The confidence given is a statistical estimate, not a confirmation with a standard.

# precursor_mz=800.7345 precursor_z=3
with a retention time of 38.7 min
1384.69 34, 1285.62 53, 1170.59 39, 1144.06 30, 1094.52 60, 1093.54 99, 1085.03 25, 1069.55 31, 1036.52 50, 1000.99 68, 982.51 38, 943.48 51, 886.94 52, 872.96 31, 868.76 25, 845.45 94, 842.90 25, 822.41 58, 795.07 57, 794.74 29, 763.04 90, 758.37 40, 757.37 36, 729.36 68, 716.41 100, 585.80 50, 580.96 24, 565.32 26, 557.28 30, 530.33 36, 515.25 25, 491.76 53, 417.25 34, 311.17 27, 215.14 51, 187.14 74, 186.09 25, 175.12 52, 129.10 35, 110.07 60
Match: LTNADLEKMVDTSHEWIIER [confident]
Mods: none
Formula: C104H166N28O35S
Precursor error: +1.1 ppm
Bond coverage: 18 of 19
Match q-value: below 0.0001
From protein: Beta-ketoacyl-[acyl-carrier-protein] synthase III (fabH, B2UPJ0)
Residues: 28-47
Taxon: Akkermansia muciniphila
Precursor neutral mass: 2399.182 Da
Order not shown by the fragments: I18-E19
Ions assigned:
imm H: 110.07
y1: 175.12
int. NA: 186.09
a2: 187.14
b2: 215.14
b3-H2O: 311.17
y3: 417.25
y7++: 491.76
b5: 515.25
y4: 530.33
y9++: 585.80
y5: 716.41
y18+++: 729.36
b7: 757.37
y12++: 758.37
y19+++: 763.04
prec-H2O+++: 794.74
prec-NH3+++: 795.07
y13++: 822.41
b15++: 842.90
y6: 845.45
y14++: 886.94
y15++: 943.48
y7: 982.51
y16++: 1000.99
y17++: 1036.52
y8: 1069.55
y18-NH3++: 1085.03
y18++: 1093.54
y19++: 1144.06
y9: 1170.59
y10: 1285.62
y11: 1384.69

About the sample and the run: Source organism: Akkermansia muciniphila ATCC BAA-835. Experimental condition: strain: MucT (ATCC BAA-835); material: cells; medium: basal medium; treatment: vehicle control; time: 12 h. The digesting enzyme was trypsin. The fragmentation method was HCD, and the measurements were made on Orbitrap Exploris 480.